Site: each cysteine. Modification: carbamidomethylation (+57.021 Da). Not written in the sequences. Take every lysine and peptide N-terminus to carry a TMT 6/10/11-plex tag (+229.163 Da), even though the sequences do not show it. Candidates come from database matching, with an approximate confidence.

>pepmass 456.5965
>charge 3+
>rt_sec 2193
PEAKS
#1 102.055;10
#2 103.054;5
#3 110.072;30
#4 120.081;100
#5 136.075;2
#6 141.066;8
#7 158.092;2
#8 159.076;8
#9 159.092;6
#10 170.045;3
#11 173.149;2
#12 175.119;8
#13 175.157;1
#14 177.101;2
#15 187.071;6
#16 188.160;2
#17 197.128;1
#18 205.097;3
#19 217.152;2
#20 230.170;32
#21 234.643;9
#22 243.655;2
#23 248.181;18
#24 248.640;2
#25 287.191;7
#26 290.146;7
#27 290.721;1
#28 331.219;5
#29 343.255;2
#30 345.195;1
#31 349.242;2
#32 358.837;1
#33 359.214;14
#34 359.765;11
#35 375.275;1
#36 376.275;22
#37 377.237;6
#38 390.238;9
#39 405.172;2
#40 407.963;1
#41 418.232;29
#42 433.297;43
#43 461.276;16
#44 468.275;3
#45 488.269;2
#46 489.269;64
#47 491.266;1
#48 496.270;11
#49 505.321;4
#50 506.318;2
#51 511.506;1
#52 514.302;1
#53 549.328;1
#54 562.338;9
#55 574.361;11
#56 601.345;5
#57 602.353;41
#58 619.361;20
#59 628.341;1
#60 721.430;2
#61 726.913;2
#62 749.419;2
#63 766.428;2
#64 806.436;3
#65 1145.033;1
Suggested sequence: GMALFGEGK
P(correct): 99%
Mods: only the fixed ones | Monoisotopic mass: 1366.7685 Da | Matched intensity: 70% | Protein match: Apolipoprotein B-100 (APOB, P04114) | Observed mass: 1366.768 Da | Order not shown by the fragments: none
Fragment annotation:
102.055 E immonium
120.081 F immonium
159.076 internal-GE-CO
177.101 internal-FG-CO
187.071 internal-GE
205.097 internal-FG
217.152 y2^2+
230.170 intact tag
287.191 b1
376.275 y1
390.238 a2
418.232 b2
433.297 y2
461.276 a3
489.269 b3
562.338 y3
574.361 a4
601.345 y4-H2O
602.353 b4
619.361 y4
721.430 a5
749.419 b5
766.428 y5
806.436 b6

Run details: Species: Homo sapiens. The sample: run type: fraction series; material: synovial tissue; mixed groups: rheumatoid arthritis pools and osteoarthritis pools; extract: high pH reversed-phase peptide fraction. Enzyme used for proteolysis: trypsin. Spectra from Q Exactive, fragmentation method HCD.